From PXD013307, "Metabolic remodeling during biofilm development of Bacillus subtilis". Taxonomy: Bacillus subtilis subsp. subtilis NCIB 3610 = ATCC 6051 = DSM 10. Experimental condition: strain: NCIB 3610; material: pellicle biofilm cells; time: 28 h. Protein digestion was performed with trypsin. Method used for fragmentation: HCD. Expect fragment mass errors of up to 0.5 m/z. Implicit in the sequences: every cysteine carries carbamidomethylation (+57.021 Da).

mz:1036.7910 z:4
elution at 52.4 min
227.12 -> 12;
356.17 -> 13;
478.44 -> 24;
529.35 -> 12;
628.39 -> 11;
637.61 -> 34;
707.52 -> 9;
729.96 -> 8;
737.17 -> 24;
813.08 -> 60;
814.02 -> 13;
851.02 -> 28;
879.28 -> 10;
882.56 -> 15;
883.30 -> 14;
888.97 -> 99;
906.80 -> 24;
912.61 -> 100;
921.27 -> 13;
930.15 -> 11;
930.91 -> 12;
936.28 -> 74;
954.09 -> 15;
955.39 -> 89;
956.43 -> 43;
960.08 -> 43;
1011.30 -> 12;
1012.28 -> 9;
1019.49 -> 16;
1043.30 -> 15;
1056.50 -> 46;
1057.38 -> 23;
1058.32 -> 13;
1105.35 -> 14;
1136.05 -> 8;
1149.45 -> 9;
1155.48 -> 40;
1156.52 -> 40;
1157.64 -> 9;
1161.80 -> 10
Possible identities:
1. RRDQVGMTITDAIGQSVAHTAINLNAAAIVTPTESGHTAR	0.90
Modifications: none
Molecular formula: C173H291N57O59S
Precursor mass error: +2.5 ppm
Intensity explained: 34%
Source protein: Pyruvate kinase (pyk, P80885)
Precursor neutral mass: 4143.135 Da
Peak assignments:
227.12 -> 12 "unassigned";
356.17 -> 13 "unassigned";
478.44 -> 24 "y9^2";
529.35 -> 12 "b9^2";
628.39 -> 11 "y6";
637.61 -> 34 "b11^2";
707.52 -> 9 "unassigned";
729.96 -> 8 "unassigned";
737.17 -> 24 "b21^3";
813.08 -> 60 "unassigned";
814.02 -> 13 "unassigned";
851.02 -> 28 "unassigned";
879.28 -> 10 "unassigned";
882.56 -> 15 "unassigned";
883.30 -> 14 "unassigned";
888.97 -> 99 "unassigned";
906.80 -> 24 "unassigned";
912.61 -> 100 "unassigned";
921.27 -> 13 "unassigned";
930.15 -> 11 "unassigned";
930.91 -> 12 "unassigned";
936.28 -> 74 "unassigned";
954.09 -> 15 "unassigned";
955.39 -> 89 "y9";
956.43 -> 43 "y9 iso1";
960.08 -> 43 "unassigned";
1011.30 -> 12 "unassigned";
1012.28 -> 9 "unassigned";
1019.49 -> 16 "b19^2";
1043.30 -> 15 "unassigned";
1056.50 -> 46 "y10";
1057.38 -> 23 "unassigned";
1058.32 -> 13 "unassigned";
1105.35 -> 14 "b21^2";
1136.05 -> 8 "unassigned";
1149.45 -> 9 "unassigned";
1155.48 -> 40 "y11";
1156.52 -> 40 "unassigned";
1157.64 -> 9 "unassigned";
1161.80 -> 10 "b22^2"